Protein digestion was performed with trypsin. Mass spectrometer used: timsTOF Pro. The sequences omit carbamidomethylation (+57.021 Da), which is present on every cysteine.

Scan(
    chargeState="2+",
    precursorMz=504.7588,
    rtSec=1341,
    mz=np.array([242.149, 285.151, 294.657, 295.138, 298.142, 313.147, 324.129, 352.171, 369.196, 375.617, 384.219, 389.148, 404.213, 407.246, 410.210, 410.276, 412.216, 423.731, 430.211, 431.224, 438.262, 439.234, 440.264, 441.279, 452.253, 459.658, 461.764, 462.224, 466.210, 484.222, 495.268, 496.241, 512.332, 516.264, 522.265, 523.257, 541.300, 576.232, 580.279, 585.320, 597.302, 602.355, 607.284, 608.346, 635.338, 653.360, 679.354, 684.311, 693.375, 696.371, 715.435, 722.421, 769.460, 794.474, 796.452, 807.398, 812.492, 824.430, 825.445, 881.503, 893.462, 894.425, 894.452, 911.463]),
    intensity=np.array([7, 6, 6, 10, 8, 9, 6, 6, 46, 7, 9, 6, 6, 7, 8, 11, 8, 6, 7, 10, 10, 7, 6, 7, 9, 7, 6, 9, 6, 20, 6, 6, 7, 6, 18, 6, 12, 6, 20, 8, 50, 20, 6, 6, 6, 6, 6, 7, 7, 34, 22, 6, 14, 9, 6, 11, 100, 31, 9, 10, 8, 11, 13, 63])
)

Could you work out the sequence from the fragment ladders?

Precursor neutral mass is 1007.503 Da (m/z 504.7588, charge state 2+).

The y series goes from the C-terminus, and its starting value is water plus a proton (19.018):
y? 369.196: +350.178 = a gap, left open
y? 484.222: +115.026 = D
y? 597.302: +113.080 = L/I
y? 696.371: +99.069 = V
y? 824.430: +128.059 = Q
y? 911.463: +87.033 = S
Interval from the last y ion to the full peptide (MH+): 97.05 = P

b series, read from the N-terminus, starting from a proton (1.007):
b? 313.147: +312.140 = a gap, left open
b? 412.216: +99.069 = V

So far the sequence reads PSQVLD[350.178], with masses in place of the unread parts. L stands for leucine or isoleucine, which have the same mass.

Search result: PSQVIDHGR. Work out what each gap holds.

350.178 = HGR (calculated 350.181)
Whole peptide: calculated 1007.515 Da, measured 1007.503.

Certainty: very high
Labelled peaks: y3 = 369.196, y4 = 484.222, y5 = 597.302, y6 = 696.371, y7 = 824.430, y8 = 911.463, b3 = 313.147, b4 = 412.216, y3-NH3 = 352.171, y4-H2O = 466.210, y5-NH3 = 580.279, y6-NH3 = 679.354, y7-NH3 = 807.398, y8-NH3 = 894.425, b3-H2O = 295.138, a3 = 285.151, a4 = 384.219, p-NH3++ = 496.241